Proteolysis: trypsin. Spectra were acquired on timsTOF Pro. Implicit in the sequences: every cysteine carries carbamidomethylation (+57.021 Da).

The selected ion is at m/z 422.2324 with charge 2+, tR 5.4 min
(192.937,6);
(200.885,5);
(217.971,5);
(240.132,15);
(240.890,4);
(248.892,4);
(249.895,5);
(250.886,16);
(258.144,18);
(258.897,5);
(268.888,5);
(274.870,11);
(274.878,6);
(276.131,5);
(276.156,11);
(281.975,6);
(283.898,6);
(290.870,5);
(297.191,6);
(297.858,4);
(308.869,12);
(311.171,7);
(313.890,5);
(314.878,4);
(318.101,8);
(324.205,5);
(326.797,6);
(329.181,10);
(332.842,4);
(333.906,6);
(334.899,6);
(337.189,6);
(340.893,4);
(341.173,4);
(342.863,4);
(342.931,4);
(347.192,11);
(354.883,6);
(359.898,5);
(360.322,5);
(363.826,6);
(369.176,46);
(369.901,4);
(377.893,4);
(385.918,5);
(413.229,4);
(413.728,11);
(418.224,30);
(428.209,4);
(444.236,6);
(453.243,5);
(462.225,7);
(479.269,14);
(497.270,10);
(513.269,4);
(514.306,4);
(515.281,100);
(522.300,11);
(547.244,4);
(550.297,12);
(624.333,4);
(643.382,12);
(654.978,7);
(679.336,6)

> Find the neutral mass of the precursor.
The value is 842.450 Da, the product of (m/z − 1.00728) and 2.

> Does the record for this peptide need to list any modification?
No modifications to list.

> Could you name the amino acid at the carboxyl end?
K (lysine).

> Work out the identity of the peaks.
b5-H2O++ = 240.132 | y5++ = 258.144 | y2+ = 276.156 | int. AKP = 297.191 | b3-H2O+ = 311.171 | b3+ = 329.181 | y3+ = 347.192 | int. PAAE = 369.176 | p-H2O++ = 413.229 | y4+ = 418.224 | b5+ = 497.270 | y5+ = 515.281 | b6-H2O+ = 550.297 | y6+ = 643.382 | b7-H2O+ = 679.336

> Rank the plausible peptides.
EAKPAAEK, 0.98